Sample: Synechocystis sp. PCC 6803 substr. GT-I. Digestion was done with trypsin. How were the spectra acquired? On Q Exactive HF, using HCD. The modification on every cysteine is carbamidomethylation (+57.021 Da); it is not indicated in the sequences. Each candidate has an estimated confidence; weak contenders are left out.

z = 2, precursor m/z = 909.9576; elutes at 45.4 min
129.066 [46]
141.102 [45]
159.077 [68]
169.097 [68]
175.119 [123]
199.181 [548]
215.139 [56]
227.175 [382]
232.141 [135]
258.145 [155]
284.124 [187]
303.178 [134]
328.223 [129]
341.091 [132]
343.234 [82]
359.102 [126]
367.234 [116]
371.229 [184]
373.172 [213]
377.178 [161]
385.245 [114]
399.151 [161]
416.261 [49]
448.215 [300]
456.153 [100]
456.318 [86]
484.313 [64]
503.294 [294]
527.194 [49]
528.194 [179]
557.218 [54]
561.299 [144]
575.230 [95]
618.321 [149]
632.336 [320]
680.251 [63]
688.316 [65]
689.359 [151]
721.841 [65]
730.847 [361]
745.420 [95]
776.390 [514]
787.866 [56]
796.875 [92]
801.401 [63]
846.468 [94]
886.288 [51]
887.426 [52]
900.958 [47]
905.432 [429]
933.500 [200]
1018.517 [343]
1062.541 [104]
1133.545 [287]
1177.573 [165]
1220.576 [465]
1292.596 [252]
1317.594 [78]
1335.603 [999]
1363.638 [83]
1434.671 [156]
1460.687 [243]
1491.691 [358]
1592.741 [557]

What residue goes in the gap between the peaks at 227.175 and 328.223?
Measured gap 101.048 versus residue mass 101.048: a match to threonine (T).

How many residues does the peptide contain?
18 residues.

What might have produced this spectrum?
IITGVDSDLESADSLAGR (0.99)

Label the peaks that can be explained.
129.066 → internal-AG
159.077 → internal-TG
175.119 → y1
199.181 → a2
215.139 → internal-IT
227.175 → b2
232.141 → y2
258.145 → internal-TGV
303.178 → y3
328.223 → b3
367.234 → b4-H2O
371.229 → internal-ITGV
373.172 → internal-TGVD
385.245 → b4
416.261 → y4
456.318 → a5
484.313 → b5
503.294 → y5
618.321 → y6
689.359 → y7
776.390 → y8
787.866 → y16-H2O²⁺
796.875 → y16²⁺
801.401 → b8
887.426 → y9-H2O
900.958 → prec-H2O²⁺
905.432 → y9
1018.517 → y10
1133.545 → y11
1220.576 → y12
1317.594 → y13-H2O
1335.603 → y13
1434.671 → y14
1491.691 → y15
1592.741 → y16

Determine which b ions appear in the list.
b2, b3, b4, b5 and b8.

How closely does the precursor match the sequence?
The theoretical value, m/z 909.9576, yields a relative error of 0.0 ppm.